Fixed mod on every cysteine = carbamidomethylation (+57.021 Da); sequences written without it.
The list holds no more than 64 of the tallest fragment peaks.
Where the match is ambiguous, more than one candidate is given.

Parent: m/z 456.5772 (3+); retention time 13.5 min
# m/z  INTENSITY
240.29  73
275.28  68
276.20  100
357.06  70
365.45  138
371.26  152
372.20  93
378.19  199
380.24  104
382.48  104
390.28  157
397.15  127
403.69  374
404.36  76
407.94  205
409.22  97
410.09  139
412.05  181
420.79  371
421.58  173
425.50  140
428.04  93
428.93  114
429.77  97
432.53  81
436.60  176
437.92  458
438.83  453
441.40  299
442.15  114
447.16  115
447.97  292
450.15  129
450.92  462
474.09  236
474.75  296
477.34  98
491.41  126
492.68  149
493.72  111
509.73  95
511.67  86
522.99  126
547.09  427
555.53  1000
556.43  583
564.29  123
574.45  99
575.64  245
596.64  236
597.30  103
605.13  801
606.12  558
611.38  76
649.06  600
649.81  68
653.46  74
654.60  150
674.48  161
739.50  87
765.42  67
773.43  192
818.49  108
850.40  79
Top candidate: ASVYEKTAKN[Deamidated]GAK
ID confidence: 95%
Other possibilities: n/a
Mods: deamidation on N10 | Error: +0.4 ppm | Backbone bonds with an ion: 6 of 12 | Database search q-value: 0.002 | Order not shown by the fragments: V3-E5, K6-A8, K9-N10, G11-A12
Interpreted peaks: 240.29 = b3-H2O, 275.28 = y3, 390.28 = y4 or b7++, 410.09 = y8++, 450.92 = prec-H2O+++, 547.09 = b10++ or y10-H2O++, 605.13 = y11++, 611.38 = b12++, 649.06 = y12++, 818.49 = y8, 850.40 = b8

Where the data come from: The sample was prepared from Staphylococcus aureus. Experimental condition: genotype: wild type; treatment: albumin bait; extract: albumin pull-down. Proteins were subjected to digestion with trypsin. For these measurements the instrument was LTQ Orbitrap Elite and fragmentation was done by CID. Expect fragment mass errors of up to 0.5 m/z.